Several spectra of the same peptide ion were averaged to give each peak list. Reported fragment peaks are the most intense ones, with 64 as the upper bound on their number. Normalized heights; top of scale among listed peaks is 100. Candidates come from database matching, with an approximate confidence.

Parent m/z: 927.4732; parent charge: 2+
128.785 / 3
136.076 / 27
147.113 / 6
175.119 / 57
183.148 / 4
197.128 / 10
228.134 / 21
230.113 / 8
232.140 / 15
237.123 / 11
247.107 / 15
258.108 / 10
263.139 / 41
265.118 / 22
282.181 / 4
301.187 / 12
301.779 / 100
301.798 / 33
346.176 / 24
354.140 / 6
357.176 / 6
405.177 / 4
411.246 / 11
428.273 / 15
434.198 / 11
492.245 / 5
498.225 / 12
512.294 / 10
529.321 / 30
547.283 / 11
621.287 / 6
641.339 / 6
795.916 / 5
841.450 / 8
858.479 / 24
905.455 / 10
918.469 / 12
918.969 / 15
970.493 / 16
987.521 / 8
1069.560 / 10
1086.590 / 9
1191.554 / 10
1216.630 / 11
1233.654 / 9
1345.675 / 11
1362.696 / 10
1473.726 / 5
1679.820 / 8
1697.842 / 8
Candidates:
1. YTVQEFVESLETPRR	high, 99%
Modifications: none
Identified fragments:
128.785 / 3 = unassigned
136.076 / 27 = imm. Y
147.113 / 6 = unassigned
175.119 / 57 = y1
183.148 / 4 = unassigned
197.128 / 10 = unassigned
228.134 / 21 = int(VQ)
230.113 / 8 = int(QE-CO)
232.140 / 15 = unassigned
237.123 / 11 = a2
247.107 / 15 = b2-H2O
258.108 / 10 = int(QE)
263.139 / 41 = unassigned
265.118 / 22 = b2
282.181 / 4 = unassigned
301.187 / 12 = unassigned
301.779 / 100 = unassigned
301.798 / 33 = unassigned
346.176 / 24 = b3-H2O
354.140 / 6 = unassigned
357.176 / 6 = int(VQE)
405.177 / 4 = int(QEF)
411.246 / 11 = y3-NH3
428.273 / 15 = y3
434.198 / 11 = unassigned
492.245 / 5 = b4
498.225 / 12 = unassigned
512.294 / 10 = y4-NH3
529.321 / 30 = y4
547.283 / 11 = unassigned
621.287 / 6 = b5
641.339 / 6 = y5-NH3
795.916 / 5 = unassigned
841.450 / 8 = y7-NH3
858.479 / 24 = y7
905.455 / 10 = unassigned
918.469 / 12 = parent-H2O(2+)
918.969 / 15 = parent-H2O(2+)+i
970.493 / 16 = y8-NH3
987.521 / 8 = y8
1069.560 / 10 = y9-NH3
1086.590 / 9 = y9
1191.554 / 10 = unassigned
1216.630 / 11 = y10-NH3
1233.654 / 9 = y10
1345.675 / 11 = y11-NH3
1362.696 / 10 = y11
1473.726 / 5 = y12-NH3
1679.820 / 8 = b14
1697.842 / 8 = unassigned

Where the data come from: This one is from Escherichia coli. Peptide fragmentation: HCD.